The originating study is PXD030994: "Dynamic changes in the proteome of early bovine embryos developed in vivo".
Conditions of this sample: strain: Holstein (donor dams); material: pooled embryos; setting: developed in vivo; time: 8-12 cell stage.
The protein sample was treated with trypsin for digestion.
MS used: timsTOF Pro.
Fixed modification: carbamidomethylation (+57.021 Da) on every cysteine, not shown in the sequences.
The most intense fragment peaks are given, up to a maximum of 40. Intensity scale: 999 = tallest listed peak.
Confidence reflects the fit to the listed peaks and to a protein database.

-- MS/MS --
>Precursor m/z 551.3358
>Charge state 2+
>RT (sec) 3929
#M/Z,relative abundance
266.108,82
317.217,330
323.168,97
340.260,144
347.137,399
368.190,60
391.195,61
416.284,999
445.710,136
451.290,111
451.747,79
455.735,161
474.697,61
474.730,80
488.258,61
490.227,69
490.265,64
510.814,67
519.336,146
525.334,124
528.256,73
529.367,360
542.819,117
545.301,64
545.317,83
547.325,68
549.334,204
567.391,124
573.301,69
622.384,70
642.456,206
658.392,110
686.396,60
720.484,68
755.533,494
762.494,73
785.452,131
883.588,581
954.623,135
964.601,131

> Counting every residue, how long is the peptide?
The peptide is 10 residues long.

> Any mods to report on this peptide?
Yes, namely oxidation on M1.

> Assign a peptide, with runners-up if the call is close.
M(ox)AQLLIVLGK
Confidence in the match: near certain, 99%
Next best: none

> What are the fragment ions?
{"416.284": "y4", "883.588": "y8", "755.533": "y7", "347.137": "b3", "529.367": "y5", "317.217": "y3", "642.456": "y6", "519.336": "precursor-CH4SO(2+)", "340.260": "LLI internal", "954.623": "y9", "785.452": "b7", "542.819": "precursor-NH3(2+)", "658.392": "a6", "622.384": "b6-CH4SO", "573.301": "b5", "686.396": "b6"}